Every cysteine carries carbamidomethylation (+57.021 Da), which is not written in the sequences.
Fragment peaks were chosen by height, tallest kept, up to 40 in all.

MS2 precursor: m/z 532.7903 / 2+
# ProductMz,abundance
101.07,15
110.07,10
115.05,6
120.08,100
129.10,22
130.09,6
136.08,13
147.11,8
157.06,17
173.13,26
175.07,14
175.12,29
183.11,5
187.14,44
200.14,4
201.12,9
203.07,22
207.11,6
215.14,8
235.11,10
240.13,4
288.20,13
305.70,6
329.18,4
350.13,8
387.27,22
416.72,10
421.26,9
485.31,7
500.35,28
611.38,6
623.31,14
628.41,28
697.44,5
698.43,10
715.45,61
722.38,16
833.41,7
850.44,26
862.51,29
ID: SDFSQIVLR
Match probability: 99%
Modifications: none; Elemental formula: C47H77N13O15; Monoisotopic mass: 1063.5662 Da; Error: -0.2 ppm; Intensity explained: 58%; Bond coverage: 7 of 8; Protein match: Sodium/nucleoside cotransporter 1 (Slc28a1, E9PXX9); Species: Mus musculus; Observed mass: 1063.566 Da; Order not shown by the fragments: S1-D2
Labelled peaks: y1 (175.12); y2 (288.20); y3 (387.27); y4 (500.35); y5 (628.41); y6 (715.45); y7 (862.51); b2 (203.07); b3 (350.13); y5-NH3 (611.38); y6-H2O (697.44); a2 (175.07); internal FS-CO (207.11); internal FS (235.11); internal SQI (329.18); immonium Q (101.07); immonium F (120.08)

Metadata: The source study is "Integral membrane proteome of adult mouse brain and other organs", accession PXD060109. organism=Mus musculus. Recorded for this sample: genotype: wild type; material: kidney; extract: integral membrane fraction (carbonate-extracted); time: adult. The proteins were cleaved with trypsin.